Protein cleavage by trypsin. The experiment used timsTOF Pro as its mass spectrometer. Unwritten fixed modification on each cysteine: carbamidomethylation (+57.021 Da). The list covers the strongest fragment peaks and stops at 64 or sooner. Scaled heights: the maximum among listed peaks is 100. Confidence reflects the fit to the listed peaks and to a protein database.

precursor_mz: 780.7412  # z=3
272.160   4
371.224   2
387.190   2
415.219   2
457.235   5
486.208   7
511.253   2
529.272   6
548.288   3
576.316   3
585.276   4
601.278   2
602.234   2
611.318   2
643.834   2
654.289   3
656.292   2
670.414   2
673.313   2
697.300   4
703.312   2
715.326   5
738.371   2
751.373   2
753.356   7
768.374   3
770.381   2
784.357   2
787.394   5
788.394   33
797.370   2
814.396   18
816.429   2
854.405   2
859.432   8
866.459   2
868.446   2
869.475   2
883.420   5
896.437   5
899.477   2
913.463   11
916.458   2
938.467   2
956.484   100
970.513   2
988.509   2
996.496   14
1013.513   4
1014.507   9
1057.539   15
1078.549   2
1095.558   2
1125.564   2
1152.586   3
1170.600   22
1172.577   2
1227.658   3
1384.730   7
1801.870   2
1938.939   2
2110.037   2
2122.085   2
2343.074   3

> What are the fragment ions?
GIT internal	272.160
LDSA internal	387.190
b4	415.219
y10^2	529.272
y5	576.316
b6	601.278
PAPDCI internal	654.289
b7	715.326
y7-H2O	770.381
y7	788.394
b8-NH3	797.370
b8	814.396
y8	859.432
b9-NH3	896.437
b9	913.463
y9-H2O	938.467
y9	956.484
b10-H2O	996.496
b10	1014.507
y10	1057.539
b11-H2O	1095.558
b12-H2O	1152.586
b12	1170.600
y12	1227.658
b14	1384.730
y21-H2O	2110.037

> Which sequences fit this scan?
VLDSADNVVTVGITPAPDCIVGK (99%)